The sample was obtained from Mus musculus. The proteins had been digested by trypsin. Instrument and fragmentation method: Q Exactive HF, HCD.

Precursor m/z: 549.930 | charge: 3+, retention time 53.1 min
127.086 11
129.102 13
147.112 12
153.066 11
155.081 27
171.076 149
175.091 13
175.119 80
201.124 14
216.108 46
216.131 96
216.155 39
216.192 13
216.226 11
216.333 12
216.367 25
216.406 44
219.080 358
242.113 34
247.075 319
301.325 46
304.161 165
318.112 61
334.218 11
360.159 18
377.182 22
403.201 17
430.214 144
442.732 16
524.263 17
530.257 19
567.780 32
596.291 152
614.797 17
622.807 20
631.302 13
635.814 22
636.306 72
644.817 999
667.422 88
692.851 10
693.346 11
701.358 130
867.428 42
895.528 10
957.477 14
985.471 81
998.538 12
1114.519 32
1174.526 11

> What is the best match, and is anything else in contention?
DMLPGSYPRTPEER (0.99)

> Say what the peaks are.
127.086 = int PG-CO, 155.081 = int PG, 175.119 = y1, 219.080 = a2, 242.113 = int PGS, 247.075 = b2, 304.161 = y2, 360.159 = b3, 430.214 = y11+++, 442.732 = y7++, 524.263 = y8++, 530.257 = y4, 567.780 = y9++, 596.291 = y10++, 631.302 = y5, 635.814 = y11-H2O++, 636.306 = y11-NH3++, 644.817 = y11++, 692.851 = y12-NH3++, 693.346 = y12-NH3++ isotope, 701.358 = y12++, 867.428 = y7-NH3